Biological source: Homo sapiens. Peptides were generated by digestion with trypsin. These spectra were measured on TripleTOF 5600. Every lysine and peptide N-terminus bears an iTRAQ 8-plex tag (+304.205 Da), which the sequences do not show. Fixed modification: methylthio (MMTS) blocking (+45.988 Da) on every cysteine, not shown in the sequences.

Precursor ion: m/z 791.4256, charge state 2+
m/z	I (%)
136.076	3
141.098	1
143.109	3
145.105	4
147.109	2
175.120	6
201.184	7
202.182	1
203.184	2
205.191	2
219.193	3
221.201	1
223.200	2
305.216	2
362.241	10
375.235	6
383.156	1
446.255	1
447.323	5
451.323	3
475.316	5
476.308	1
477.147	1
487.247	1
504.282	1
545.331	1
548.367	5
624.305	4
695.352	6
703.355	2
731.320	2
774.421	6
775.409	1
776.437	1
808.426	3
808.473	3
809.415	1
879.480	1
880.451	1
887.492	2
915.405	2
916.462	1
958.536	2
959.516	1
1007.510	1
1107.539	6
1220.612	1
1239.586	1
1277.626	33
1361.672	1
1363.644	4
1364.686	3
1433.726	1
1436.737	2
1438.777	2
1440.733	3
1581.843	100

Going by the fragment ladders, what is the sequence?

For the precursor at m/z 791.4256 in charge state 2+, the neutral mass is 1580.837 Da.

y series from the C-terminal end, starting value H2O + H+ (19.018):
y1 175.120: +156.102 = R
y3 375.235: +200.115 = a mass that would fit L/I + S, or T + V
y4 504.282: +129.047 = E
y ion 774.421: +270.139 = a mass that would fit N + R
y ion 887.492: +113.071 = L/I
y ion 958.536: +71.044 = A
y ion 1107.539: +149.003 = C(+45.99)
y ion 1220.612: +113.073 = L/I
How far from the last y ion to MH+? 361.23 = G with the terminal +304.21

b-ion series, N-terminus onward, starting at 1.007 (a proton):
b1 362.241: +361.234 = G with the terminal +304.21
b2 475.316: +113.075 = L/I
b3 624.305: +148.989 = C(+45.99)
b4 695.352: +71.047 = A
b5 808.426: +113.074 = L/I
b6 879.480: +71.054 = A

b 879.480 plus y 504.282 differs from the neutral mass plus two protons by 199.09 = a mass that would fit A + Q

Partial sequence: GLCALA<199.09>E<200.115>R. L is written for L/I.

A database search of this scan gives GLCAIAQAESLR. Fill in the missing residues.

199.09 = QA (calculated 199.096)
200.115 = SL (calculated 200.116)
Total: 1580.832 Da calculated, 1580.837 Da from the precursor.

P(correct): 0.99
Interpreted peaks:
* 175.12 = y1
* 305.22 = whole tag
* 362.24 = b1
* 375.24 = y3
* 447.32 = a2
* 475.32 = b2
* 487.25 = y4-NH3
* 504.28 = y4
* 624.31 = b3
* 695.35 = b4
* 774.42 = y7
* 808.43 = b5
* 879.48 = b6
* 887.49 = y8
* 958.54 = y9
* 1107.54 = y10
* 1220.61 = y11
* 1277.63 = b10-NH3
* 1581.84 = precursor